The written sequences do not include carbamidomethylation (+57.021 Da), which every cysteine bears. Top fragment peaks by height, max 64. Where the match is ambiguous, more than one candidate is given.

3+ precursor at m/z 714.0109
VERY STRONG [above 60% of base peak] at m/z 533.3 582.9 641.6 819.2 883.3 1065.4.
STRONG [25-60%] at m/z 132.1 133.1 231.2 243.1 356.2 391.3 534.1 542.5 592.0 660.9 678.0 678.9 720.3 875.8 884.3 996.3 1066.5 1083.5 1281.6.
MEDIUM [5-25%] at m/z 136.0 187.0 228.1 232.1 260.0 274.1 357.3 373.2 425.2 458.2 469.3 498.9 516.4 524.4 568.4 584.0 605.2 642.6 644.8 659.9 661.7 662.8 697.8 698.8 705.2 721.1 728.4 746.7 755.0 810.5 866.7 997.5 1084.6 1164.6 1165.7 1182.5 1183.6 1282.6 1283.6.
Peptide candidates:
1. M(+15.99)PCAEDYLSVVLNQLCVL [98%]
Calculated mass: 2139.0050 Da; Error: +2.7 ppm; Share of listed intensity explained: 61%; Cleavages seen: 13 of 17; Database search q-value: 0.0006; Species: Homo sapiens; Peptide ends: one end was not made by the enzyme; Order not fixed by the main ion series: M1-E5
Peak assignments:
m/z 132.1: y1
m/z 136.0: imm(Y)
m/z 231.2: y2
m/z 373.2: y3-H2O
m/z 391.3: y3
m/z 458.2: b4-H2O
m/z 498.9: b8++
m/z 533.3: b9-H2O++
m/z 542.5: b9++
m/z 582.9: b10-H2O++
m/z 592.0: b10++
m/z 605.2: b5
m/z 641.6: b11++
m/z 697.8: b12++
m/z 720.3: b6
m/z 721.1: b6 M+1
m/z 728.4: y6-H2O
m/z 755.0: b13++
m/z 819.2: b14++
m/z 866.7: b15-H2O++
m/z 883.3: b7
m/z 884.3: b7 M+1
m/z 996.3: b8
m/z 997.5: b8 M+1
m/z 1065.4: b9-H2O
m/z 1066.5: b9-H2O M+1
m/z 1083.5: b9
m/z 1084.6: b9 M+1
m/z 1182.5: b10
m/z 1281.6: b11
m/z 1282.6: b11 M+1

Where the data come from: The sample was taken from Homo sapiens. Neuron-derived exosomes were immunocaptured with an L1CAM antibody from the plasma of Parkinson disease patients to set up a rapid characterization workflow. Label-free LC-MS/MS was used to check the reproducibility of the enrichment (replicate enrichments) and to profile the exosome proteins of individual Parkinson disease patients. Plasma was cleared by centrifugation and L1CAM/CD171 exosomes were captured on antibody-coated ELISA plates. Exosomes were lysed in SDS, reduced, alkylated and digested with Trypsin/Lys-C on S-trap micro filters. Easy-nLC 1000 with a 50 cm C18 EASY-Spray column and an Orbitrap Fusion, label-free. Sample details: material: neuron-derived exosomes from blood plasma; clinical group: Parkinson disease; extract: L1CAM immunocapture, S-trap tryptic digest. Protein digestion was performed with trypsin. Acquired on Orbitrap Fusion with HCD. The fragment scans are low resolution (about ±0.5 m/z).